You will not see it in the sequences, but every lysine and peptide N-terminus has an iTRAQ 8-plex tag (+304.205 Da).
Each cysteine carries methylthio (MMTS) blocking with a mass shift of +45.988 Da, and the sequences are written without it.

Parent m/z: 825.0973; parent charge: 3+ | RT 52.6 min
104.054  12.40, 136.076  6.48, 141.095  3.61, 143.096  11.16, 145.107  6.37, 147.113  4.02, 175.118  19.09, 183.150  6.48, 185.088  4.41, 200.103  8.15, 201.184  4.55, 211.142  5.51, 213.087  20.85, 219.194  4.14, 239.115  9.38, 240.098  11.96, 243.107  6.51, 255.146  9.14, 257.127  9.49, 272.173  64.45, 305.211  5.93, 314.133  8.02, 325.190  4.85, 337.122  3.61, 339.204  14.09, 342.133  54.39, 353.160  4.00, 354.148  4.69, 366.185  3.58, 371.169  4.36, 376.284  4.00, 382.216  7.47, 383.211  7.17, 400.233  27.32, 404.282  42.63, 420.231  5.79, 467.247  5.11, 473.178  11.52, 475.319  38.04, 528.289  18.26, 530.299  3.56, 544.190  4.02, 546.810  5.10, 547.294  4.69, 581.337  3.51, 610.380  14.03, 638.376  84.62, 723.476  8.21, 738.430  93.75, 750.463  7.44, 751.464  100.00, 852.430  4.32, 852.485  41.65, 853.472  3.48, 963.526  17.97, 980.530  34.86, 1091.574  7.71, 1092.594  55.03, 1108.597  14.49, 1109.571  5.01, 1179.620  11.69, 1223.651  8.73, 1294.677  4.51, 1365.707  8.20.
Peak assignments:
  175.12 y1 +R
  272.17 y2 +P
  400.23 y3 +Q
  528.29 y4 +Q
  738.43 y6 +PL
  852.49 y7 +N
  980.53 y8 +Q
  1108.60 y9 +Q
  1179.62 y10 +A
  404.28 b1 +V
  475.32 b2 +A
  638.38 b3 +Y
  751.46 b4 +I
  963.53 b6 +PD
  1092.59 b7 +E
  1223.65 b8 +M
  1294.68 b9 +A
  1365.71 b10 +A
  255.15 y2-NH3
  383.21 y3-NH3
  1091.57 y9-NH3
  376.28 a1
  610.38 a3
  723.48 a4
  200.10 int(AQ)
  213.09 int(PD)
  257.13 int(QQ)
  325.19 int(NPL)
  339.20 int(PLQ)
  342.13 int(PDE)
  371.17 int(QQN)
  104.05 immonium M
  136.08 immonium Y
Likeliest peptide: VAYIPDEMAAQQNPLQQPR
Est. probability: 99%
PTMs: only the fixed ones; Precursor mass error: -1.5 ppm; Matched intensity: 83%; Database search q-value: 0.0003; Protein match: Insulin-like growth factor 2 mRNA-binding protein 3 (IGF2BP3, O00425); Order not fixed by the main ion series: P5-D6, P14-L15

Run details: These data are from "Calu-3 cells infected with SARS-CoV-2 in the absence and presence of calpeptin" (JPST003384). Sample organism: Homo sapiens. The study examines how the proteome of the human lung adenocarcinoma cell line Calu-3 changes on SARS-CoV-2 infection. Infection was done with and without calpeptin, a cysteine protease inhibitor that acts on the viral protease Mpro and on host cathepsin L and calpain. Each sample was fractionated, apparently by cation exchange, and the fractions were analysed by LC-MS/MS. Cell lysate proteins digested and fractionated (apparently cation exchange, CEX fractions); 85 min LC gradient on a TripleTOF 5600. Enzymatic digestion was performed using trypsin. MS used: TripleTOF 5600.